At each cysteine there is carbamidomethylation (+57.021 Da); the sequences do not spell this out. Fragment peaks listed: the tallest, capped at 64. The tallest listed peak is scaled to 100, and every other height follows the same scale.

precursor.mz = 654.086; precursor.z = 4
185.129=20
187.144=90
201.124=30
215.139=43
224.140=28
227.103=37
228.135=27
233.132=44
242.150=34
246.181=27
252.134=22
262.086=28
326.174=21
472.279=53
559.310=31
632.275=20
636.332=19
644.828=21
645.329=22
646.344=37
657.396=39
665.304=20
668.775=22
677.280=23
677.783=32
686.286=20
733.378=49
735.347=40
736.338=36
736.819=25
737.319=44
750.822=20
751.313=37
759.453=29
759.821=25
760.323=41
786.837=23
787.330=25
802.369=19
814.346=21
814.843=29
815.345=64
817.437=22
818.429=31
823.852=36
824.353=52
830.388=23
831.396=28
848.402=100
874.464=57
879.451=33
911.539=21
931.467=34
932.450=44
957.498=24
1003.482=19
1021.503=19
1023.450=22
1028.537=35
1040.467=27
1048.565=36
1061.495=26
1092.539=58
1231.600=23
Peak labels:
657.396 y(6)
932.450 y(8) +DC
1061.495 y(9) +E
1231.600 y(11) +GL
242.150 b(2) +LQ
224.140 b(2)-H2O
Proposed peptide: LQGDSEVKPEVSLGLEDCPGVKEK
P(correct): 90%
Next best: n/a
PTMs: only the fixed ones
Calculated mass: 2612.3003 Da
Protein: Armadillo repeat-containing X-linked protein 1 (ARMCX1, Q9P291)
Species: Homo sapiens
Residues whose order the peaks leave open: L1-Q2, G3-L13, G14-L15, D17-C18, P19-K24

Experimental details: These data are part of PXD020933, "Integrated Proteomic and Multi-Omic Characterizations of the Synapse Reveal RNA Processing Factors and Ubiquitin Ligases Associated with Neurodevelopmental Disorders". The study covers Homo sapiens and Mus musculus. The protein sample was treated with trypsin for digestion. Note that the data were acquired on Q Exactive with HCD fragmentation.